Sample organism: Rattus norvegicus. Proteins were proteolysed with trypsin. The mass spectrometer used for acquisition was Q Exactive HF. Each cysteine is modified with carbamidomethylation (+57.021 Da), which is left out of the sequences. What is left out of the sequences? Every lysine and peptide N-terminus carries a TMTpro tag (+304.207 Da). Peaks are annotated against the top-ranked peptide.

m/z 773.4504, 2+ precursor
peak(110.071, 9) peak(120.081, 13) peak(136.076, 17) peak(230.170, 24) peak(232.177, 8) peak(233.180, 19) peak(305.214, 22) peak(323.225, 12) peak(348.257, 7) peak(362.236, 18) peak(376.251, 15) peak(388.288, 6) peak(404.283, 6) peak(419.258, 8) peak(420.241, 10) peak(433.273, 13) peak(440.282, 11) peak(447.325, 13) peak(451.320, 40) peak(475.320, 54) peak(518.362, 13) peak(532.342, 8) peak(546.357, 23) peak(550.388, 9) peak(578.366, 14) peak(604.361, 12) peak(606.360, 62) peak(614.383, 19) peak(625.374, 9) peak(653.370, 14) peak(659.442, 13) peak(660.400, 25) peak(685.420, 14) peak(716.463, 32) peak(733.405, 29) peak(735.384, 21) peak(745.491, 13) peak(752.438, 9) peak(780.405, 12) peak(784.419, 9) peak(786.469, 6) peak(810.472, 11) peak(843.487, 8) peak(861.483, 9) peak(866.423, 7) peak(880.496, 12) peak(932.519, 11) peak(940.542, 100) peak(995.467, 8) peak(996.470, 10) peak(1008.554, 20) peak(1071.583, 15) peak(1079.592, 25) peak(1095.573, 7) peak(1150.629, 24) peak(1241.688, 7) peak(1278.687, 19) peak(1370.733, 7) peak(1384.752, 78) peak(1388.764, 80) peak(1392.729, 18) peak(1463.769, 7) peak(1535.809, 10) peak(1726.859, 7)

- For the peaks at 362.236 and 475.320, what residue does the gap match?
  The peaks are 113.084 apart, matching leucine or isoleucine (L/I) with residue mass 113.084.

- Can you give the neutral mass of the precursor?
  That works out to 1544.886 Da: (m/z − 1.00728) × 2.

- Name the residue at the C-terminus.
  K, that is, lysine.

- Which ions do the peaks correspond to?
  451.320 y1, 614.383 y2, 685.420 y3, 786.469 y4, 843.487 y5, 940.542 y6, 1071.583 y7, 362.236 b1, 475.320 b2, 606.360 b3, 861.483 b6, 932.519 b7, 1095.573 b8, 447.325 a2, 578.366 a3, 136.076 imm. Y, 305.214 cleaved tag

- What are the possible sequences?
  GLMPGTAYK
Match confidence: 99%
Probably mixed in: DSLDMEVK, 2+, precursor 772.93. Ions: 550.388 y2, 735.384 b4, 810.472 y4, 866.423 b5, 995.467 b6